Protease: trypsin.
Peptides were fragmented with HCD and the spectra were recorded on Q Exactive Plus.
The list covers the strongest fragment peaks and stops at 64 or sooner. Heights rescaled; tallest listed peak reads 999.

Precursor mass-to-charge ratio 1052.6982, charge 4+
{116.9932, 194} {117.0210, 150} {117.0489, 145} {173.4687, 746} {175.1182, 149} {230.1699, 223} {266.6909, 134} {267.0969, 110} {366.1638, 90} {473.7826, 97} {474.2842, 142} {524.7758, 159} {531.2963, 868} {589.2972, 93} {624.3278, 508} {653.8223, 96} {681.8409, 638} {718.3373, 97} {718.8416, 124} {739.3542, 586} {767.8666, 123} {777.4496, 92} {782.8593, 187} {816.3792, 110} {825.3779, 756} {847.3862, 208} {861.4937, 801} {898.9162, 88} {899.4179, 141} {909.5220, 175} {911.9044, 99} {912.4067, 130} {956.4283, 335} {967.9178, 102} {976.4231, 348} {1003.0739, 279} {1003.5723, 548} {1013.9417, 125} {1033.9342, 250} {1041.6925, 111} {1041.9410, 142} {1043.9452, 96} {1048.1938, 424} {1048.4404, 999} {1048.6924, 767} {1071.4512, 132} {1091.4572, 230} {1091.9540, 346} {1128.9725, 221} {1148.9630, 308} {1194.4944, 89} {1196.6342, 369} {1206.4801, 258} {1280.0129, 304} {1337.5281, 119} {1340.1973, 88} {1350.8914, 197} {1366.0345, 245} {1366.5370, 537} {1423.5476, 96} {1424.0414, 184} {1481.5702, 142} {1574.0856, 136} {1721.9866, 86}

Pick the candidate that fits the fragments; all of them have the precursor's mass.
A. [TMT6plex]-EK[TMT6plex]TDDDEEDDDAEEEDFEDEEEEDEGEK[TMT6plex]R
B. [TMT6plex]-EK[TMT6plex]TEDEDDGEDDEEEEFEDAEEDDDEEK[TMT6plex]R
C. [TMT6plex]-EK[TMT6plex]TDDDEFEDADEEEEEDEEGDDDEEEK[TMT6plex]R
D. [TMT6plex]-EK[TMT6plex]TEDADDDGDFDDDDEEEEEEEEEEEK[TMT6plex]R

(D)
b and y ions that find a matching peak: 2 for A, 7 for B, 2 for C and 31 for D.

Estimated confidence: 0.99
Annotated peaks: 175.1182 (y1), 230.1699 (intact tag), 266.6909 (y2^2+), 473.7826 (b4^2+), 524.7758 (y6^2+), 531.2963 (b5^2+), 589.2972 (y7^2+), 624.3278 (b7^2+), 653.8223 (y8^2+), 681.8409 (b8^2+), 718.3373 (y9^2+), 718.8416 (y9^2+ isotope), 739.3542 (b9^2+), 767.8666 (b10^2+), 782.8593 (y10^2+), 816.3792 (b11-18^2+), 825.3779 (b11^2+), 847.3862 (y11^2+), 898.9162 (b12^2+), 899.4179 (b12^2+ isotope), 911.9044 (y12^2+), 912.4067 (y12^2+ isotope), 956.4283 (b13^2+), 967.9178 (y13-17^2+), 976.4231 (y13^2+), 1013.9417 (b14^2+), 1033.9342 (y14^2+), 1048.1938 (precursor-18^4+), 1048.4404 (precursor-17^4+), 1048.6924 (precursor-17^4+ isotope), 1071.4512 (b15^2+), 1091.4572 (y15^2+), 1091.9540 (y15^2+ isotope), 1128.9725 (b16^2+), 1148.9630 (y16^2+), 1206.4801 (y17^2+), 1280.0129 (y18^2+), 1337.5281 (y19^2+), 1366.0345 (y20^2+), 1366.5370 (y20^2+ isotope), 1423.5476 (y21^2+), 1424.0414 (y21^2+ isotope), 1574.0856 (y24^2+)